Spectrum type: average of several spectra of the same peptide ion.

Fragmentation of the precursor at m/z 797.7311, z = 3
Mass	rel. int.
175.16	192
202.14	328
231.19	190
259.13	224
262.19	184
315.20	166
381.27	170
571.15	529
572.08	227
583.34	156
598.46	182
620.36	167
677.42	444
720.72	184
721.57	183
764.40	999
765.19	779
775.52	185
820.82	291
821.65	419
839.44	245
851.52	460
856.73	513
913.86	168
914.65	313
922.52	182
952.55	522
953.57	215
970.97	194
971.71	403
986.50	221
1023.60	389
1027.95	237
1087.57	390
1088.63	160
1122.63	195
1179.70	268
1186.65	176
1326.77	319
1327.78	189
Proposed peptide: SNIISSHPITEFLTSSGTSAGER
Confidence: 0.99
Chemical formula: C101H163N29O38
Explained intensity: 41%
Bonds covered: 10 of 22
Order taken from the database: S1-N2, I4-E11, T18-E22
Peak labels:
  764.40 y_8
  952.55 y_10
  851.52 y_9
  677.42 y_7
  971.71 b_19-H2O++
  202.14 b_2
  1326.77 b_12
  1179.70 b_11
  953.57 y_10 M+1
  175.16 y_1
  1327.78 b_12 M+1
  720.72 b_13++
  620.36 y_6
  315.20 b_3

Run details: Organism of origin: Zea mays. Fragmentation used: HCD. Fragment tolerance: 0.5 m/z.